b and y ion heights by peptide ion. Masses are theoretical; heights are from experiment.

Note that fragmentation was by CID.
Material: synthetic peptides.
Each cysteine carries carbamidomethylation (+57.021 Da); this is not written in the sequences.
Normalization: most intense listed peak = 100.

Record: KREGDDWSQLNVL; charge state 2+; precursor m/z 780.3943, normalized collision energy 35
231.170 1 y2
285.203 1 b2
345.213 1 y3
351.164 1 b6 2+
414.246 1 b3
444.204 1 b7 2+
458.297 1 y4
471.267 1 b4
551.749 2 b9 2+
586.294 10 b5
586.356 10 y5
608.291 9 b10 2+
665.313 15 b11 2+
673.388 2 y6
701.321 51 b6
714.847 100 b12 2+
716.347 5 y12 2+
859.467 9 y7
887.401 6 b7
974.433 5 b8
974.494 5 y8
1089.521 1 y9
1102.491 5 b9
1146.543 1 y10
1215.575 8 b10
1275.585 1 y11
1329.618 1 b11
1428.687 1 b12
1431.686 1 y12

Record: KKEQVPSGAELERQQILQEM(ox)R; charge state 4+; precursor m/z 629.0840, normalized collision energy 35
175.119 1 y1
205.127 1 b5 3+
226.102 1 y3 2+
257.197 2 b2
285.496 2 b8 3+
290.131 4 y4 2+
307.187 7 b5 2+
309.175 1 b9 3+
322.154 11 y2
346.673 8 y5 2+
352.189 1 b10 3+
355.713 3 b6 2+
386.240 3 b3
399.229 6 b7 2+
403.215 2 y6 2+
406.552 2 y9 3+
427.740 5 b8 2+
432.898 2 b12 3+
449.566 7 y10 3+
451.197 10 y3
463.259 11 b9 2+
467.245 2 y7 2+
487.261 3 y11 3+
514.298 7 b4
527.618 14 b14 3+
527.780 14 b10 2+
530.275 3 y12 3+
531.274 3 y8 2+
572.961 7 y14 3+
579.255 34 y4
584.322 17 b11 2+
609.325 47 y9 2+
613.367 100 b5
648.843 5 b12 2+
667.346 5 y17 3+
673.846 39 y10 2+
688.380 2 b18 3+
692.340 26 y5
710.420 3 b6
726.894 8 b13 2+
730.388 40 y11 2+
731.394 22 b19 3+
780.406 3 b20 3+
790.923 12 b14 2+
794.909 41 y12 2+
797.452 13 b7
805.424 6 y6
830.428 11 y13 2+
854.473 13 b8
854.952 13 b15 2+
858.939 13 y14 2+
902.455 33 y15 2+
911.495 28 b16 2+
925.510 3 b9
933.482 2 y7
1000.515 1 y17 2+
1054.553 2 b10
1061.541 2 y8
1064.544 1 y18 2+
1096.587 1 b19 2+
1170.105 1 b20 2+
1296.679 1 b12
1452.781 1 b13
1580.839 1 b14

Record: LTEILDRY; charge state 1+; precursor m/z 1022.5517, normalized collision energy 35
338.182 92 y2
344.182 10 b3
453.209 5 y3
457.266 17 b4
566.293 5 y4
570.350 7 b5
679.377 100 y5
685.377 6 b6
808.420 9 y6
841.478 100 b7
909.468 7 y7